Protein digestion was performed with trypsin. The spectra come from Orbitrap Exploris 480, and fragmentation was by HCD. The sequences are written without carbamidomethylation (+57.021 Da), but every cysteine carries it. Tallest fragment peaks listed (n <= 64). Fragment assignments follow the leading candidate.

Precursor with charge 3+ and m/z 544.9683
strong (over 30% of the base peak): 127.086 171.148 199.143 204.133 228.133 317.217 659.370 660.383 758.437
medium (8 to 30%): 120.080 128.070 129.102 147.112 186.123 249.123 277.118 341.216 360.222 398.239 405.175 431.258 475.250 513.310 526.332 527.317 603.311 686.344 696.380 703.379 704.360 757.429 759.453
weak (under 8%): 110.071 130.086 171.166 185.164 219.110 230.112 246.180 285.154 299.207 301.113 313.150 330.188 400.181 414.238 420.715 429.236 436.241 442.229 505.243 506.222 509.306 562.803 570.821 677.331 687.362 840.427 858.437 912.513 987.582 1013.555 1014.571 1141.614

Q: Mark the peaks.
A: 147.11 [y1], 246.18 [y2], 360.22 [y3], 659.37 [y6], 330.19 [y6^2], 758.44 [y7], 199.14 [b2], 475.25 [b4], 603.31 [b5], 704.36 [b6], 129.10 [y1-H2O], 130.09 [y1-NH3], 912.51 [y8-NH3], 1013.56 [y9-NH3], 686.34 [b6-H2O], 858.44 [b7-NH3], 1141.61 [b10-NH3], 570.82 [b10-H2O^2], 171.15 [a2], 230.11 [int. QT], 249.12 [int. FE-CO], 277.12 [int. FE], 301.11 [int. ADN], 400.18 [int. ADNV], 405.18 [int. FEQ], 506.22 [int. FEQT], 120.08 [imm F]

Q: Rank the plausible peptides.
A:
* VVFEQTK[Carbamyl]VIADNVK 90%

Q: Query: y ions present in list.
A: y1, y2, y3, y6 and y7.

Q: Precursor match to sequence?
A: The deviation from the calculated m/z of 544.9700 is -3.2 ppm.

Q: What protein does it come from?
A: Triosephosphate isomerase (TPI1, P60174), residues 143 to 156.

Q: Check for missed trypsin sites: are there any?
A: None.